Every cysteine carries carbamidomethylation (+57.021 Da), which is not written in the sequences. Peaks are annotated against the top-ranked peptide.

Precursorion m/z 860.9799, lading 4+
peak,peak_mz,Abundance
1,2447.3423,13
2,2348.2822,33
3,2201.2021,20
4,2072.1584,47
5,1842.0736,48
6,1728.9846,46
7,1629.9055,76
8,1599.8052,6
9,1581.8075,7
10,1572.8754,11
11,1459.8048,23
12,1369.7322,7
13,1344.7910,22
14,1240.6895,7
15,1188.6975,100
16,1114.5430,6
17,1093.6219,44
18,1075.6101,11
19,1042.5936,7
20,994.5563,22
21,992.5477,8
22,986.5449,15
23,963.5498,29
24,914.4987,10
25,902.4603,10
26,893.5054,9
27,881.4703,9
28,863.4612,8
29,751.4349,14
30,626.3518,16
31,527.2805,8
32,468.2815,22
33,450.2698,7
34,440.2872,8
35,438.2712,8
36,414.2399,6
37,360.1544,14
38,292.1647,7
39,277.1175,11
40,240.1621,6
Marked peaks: int FE at 277.1175; int YK at 292.1647; y3 at 438.2712; a5 at 440.2872; b5-H2O at 450.2698; b5 at 468.2815; int PAGSTL at 527.2805; b10-H2O at 863.4612; b10 at 881.4703; y8 at 963.5498; b11 at 994.5563; b12-H2O at 1075.6101; b12 at 1093.6219; y10 at 1188.6975; b13 at 1240.6895; y12 at 1344.7910; b14 at 1369.7322; y13 at 1459.8048; b16-H2O at 1581.8075; b16 at 1599.8052; y15 at 1629.9055; y16 at 1728.9846; y17 at 1842.0736; y19 at 2072.1584; y20 at 2201.2021; y21 at 2348.2822; y22 at 2447.3423
Rank 1: SIGPIPAGSTLVFETELVGIDGVPKPESIVYKK - good
Modifications: none | Precursor mass error: +1.5 ppm | Matched intensity: 83% | Cleavages seen: 14 of 32 | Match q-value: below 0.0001

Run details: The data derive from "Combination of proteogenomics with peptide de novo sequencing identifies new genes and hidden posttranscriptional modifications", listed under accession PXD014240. The sample comes from Sordaria macrospora. Conditions of this sample: strain: R19027 (wild type); genotype: wild type; genome: PRJNA391581; material: mycelium; time: 7 days; medium: BMM liquid medium; method: trypsin digestion, pH 8. Peptides were generated by digestion with trypsin.